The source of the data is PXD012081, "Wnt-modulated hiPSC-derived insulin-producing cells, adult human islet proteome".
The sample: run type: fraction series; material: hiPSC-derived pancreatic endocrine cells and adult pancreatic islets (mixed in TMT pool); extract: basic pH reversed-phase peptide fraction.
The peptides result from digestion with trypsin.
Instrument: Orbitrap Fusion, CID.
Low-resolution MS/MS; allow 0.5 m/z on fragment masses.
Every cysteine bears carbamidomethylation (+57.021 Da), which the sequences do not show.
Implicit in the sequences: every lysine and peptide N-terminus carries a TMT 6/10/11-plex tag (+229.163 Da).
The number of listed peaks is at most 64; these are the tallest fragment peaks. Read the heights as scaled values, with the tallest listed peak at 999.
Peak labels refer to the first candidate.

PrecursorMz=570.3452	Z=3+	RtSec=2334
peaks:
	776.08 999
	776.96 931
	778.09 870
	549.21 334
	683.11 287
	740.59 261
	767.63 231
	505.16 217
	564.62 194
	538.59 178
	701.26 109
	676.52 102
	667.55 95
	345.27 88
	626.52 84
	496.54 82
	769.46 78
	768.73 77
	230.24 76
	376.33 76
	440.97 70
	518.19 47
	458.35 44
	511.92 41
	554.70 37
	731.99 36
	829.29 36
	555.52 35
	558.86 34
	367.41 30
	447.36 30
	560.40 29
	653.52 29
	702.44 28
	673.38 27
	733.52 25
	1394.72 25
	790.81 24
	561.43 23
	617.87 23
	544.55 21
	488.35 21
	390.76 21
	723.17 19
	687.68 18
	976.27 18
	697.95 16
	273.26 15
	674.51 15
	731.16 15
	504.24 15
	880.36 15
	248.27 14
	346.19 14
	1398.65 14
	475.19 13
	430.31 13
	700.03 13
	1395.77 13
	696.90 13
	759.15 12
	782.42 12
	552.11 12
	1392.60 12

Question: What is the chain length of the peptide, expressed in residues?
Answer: It contains 8 residues.

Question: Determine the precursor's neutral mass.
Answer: The neutral mass is 1708.014 Da, from (m/z − 1.00728) × 3.

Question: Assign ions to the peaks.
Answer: y(1) +K (376.33); y(2) +K (733.52); y(2)²⁺ (367.41); y(3)²⁺ +F (440.97); y(4)²⁺ +Q (505.16); y(6)²⁺ +NE (626.52); y(7)²⁺ +L (683.11); b(1) +D (345.27); b(2) +L (458.35); b(4) +NE (701.26); b(5) +Q (829.29); b(7)²⁺ +FK (667.55); y(4)-NH3²⁺ (496.54); y(5)-H2O²⁺ (560.40); a(3) (544.55); precursor-H2O³⁺ (564.62); b(4) M+1 (702.44)

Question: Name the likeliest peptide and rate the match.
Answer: DLNEQFKK, probability 99%

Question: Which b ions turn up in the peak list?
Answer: b1, b2, b4, b5 and b7.